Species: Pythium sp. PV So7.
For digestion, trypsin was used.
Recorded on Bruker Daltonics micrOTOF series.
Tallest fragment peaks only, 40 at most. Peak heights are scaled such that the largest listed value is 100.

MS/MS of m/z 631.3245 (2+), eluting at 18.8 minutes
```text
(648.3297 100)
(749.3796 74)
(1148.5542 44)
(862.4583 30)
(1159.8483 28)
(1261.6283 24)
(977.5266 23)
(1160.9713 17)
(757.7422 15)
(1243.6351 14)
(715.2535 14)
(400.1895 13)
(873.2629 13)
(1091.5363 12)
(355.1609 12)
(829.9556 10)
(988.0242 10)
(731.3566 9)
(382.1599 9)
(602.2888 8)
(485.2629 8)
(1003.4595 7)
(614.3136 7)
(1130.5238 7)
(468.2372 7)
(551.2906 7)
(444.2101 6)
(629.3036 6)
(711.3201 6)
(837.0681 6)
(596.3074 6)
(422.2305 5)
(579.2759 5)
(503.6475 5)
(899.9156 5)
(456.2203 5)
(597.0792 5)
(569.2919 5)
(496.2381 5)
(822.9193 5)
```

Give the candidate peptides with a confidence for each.
IGNDLTPEQFK, 0.99

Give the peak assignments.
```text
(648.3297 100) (y5)
(749.3796 74) (y6)
(1148.5542 44) (y10)
(862.4583 30) (y7)
(1159.8483 28) (unassigned)
(1261.6283 24) (unassigned)
(977.5266 23) (unassigned)
(1160.9713 17) (unassigned)
(757.7422 15) (unassigned)
(1243.6351 14) (unassigned)
(715.2535 14) (unassigned)
(400.1895 13) (b4)
(873.2629 13) (unassigned)
(1091.5363 12) (y9)
(355.1609 12) (internal PEQ)
(829.9556 10) (unassigned)
(988.0242 10) (unassigned)
(731.3566 9) (unassigned)
(382.1599 9) (unassigned)
(602.2888 8) (unassigned)
(485.2629 8) (unassigned)
(1003.4595 7) (unassigned)
(614.3136 7) (b6)
(1130.5238 7) (unassigned)
(468.2372 7) (unassigned)
(551.2906 7) (y4)
(444.2101 6) (internal NDLT)
(629.3036 6) (unassigned)
(711.3201 6) (unassigned)
(837.0681 6) (unassigned)
(596.3074 6) (b6-H2O)
(422.2305 5) (unassigned)
(579.2759 5) (unassigned)
(503.6475 5) (unassigned)
(899.9156 5) (unassigned)
(456.2203 5) (unassigned)
(597.0792 5) (unassigned)
(569.2919 5) (unassigned)
(496.2381 5) (b5-NH3)
(822.9193 5) (unassigned)
```

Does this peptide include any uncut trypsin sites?
No.

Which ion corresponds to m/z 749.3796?
That's y6 at m/z 749.3796, in other words the last 6 residues (TPEQFK), charge 1+.

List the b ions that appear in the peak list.
b4 and b6.

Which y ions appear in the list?
y4, y5, y6, y7, y9 and y10.